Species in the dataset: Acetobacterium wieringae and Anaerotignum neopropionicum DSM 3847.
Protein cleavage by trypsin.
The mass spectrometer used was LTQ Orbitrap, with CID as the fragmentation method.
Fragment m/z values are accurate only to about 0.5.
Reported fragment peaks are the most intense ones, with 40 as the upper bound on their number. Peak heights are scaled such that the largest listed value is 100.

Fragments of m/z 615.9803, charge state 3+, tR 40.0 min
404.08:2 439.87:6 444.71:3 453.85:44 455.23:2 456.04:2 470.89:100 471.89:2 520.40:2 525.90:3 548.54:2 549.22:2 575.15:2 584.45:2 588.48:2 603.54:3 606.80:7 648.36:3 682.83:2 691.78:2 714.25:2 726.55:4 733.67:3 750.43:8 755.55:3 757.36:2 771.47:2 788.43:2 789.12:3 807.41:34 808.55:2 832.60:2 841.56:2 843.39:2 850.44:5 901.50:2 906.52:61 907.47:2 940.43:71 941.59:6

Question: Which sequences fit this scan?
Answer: {"RLADFFGVPEYSMSVK": "99%"}

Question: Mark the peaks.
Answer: 470.89 y8++, 940.43 y8, 906.52 b8, 453.85 b8++, 807.41 b7, 750.43 b6, 941.59 y8 isotope, 850.44 b15++, 648.36 b11++, 789.12 y14++, 444.71 b8-H2O++, 808.55 b7 isotope, 907.47 b8 isotope